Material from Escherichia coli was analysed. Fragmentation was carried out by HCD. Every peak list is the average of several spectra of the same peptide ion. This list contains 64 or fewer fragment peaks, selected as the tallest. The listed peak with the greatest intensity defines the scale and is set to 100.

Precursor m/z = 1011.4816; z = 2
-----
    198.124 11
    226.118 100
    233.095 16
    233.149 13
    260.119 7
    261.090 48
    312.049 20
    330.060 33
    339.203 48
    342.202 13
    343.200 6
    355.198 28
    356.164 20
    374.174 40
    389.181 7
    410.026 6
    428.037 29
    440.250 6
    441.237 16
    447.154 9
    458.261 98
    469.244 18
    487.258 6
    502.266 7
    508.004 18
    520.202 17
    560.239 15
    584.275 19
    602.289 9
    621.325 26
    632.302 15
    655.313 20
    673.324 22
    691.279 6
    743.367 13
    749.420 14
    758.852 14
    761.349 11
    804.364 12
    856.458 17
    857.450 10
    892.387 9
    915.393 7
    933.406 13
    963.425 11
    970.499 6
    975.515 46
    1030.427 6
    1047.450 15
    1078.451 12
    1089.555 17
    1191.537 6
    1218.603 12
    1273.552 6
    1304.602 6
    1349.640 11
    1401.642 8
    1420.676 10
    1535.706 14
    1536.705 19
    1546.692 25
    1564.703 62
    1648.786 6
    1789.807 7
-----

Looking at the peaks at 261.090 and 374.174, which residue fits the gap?
Observed difference: 113.084. Matching residue: leucine or isoleucine (L/I). Residue mass: 113.084.

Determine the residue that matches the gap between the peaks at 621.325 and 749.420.
The spacing of 128.095 matches lysine (K), whose residue mass is 128.095.

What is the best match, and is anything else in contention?
1) EMLLDAMENPEKYPQLT, 0.99

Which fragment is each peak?
198.124 is int. PQ-CO, 226.118 is int. PQ, 233.095 is a2, 233.149 is y2, 261.090 is b2, 339.203 is int. PQL, 342.202 is int. LLD, 343.200 is y3-H2O, 355.198 is int. PEK, 356.164 is b3-H2O, 374.174 is b3, 389.181 is int. YPQ, 440.250 is y4-H2O, 441.237 is y4-NH3, 447.154 is int. DAME, 458.261 is y4, 469.244 is b4-H2O, 487.258 is b4, 502.266 is int. YPQL, 584.275 is b5-H2O, 602.289 is b5, 621.325 is y5, 655.313 is b6-H2O, 673.324 is b6, 743.367 is int. PEKYPQ, 749.420 is y6, 804.364 is b7, 915.393 is b8-H2O, 933.406 is b8, 975.515 is y8, 1030.427 is b9-NH3, 1047.450 is b9, 1089.555 is y9, 1218.603 is y10, 1273.552 is b11, 1349.640 is y11, 1401.642 is b12, 1420.676 is y12, 1535.706 is y13, 1536.705 is a13, 1546.692 is b13-H2O, 1564.703 is b13, 1648.786 is y14, 1789.807 is b15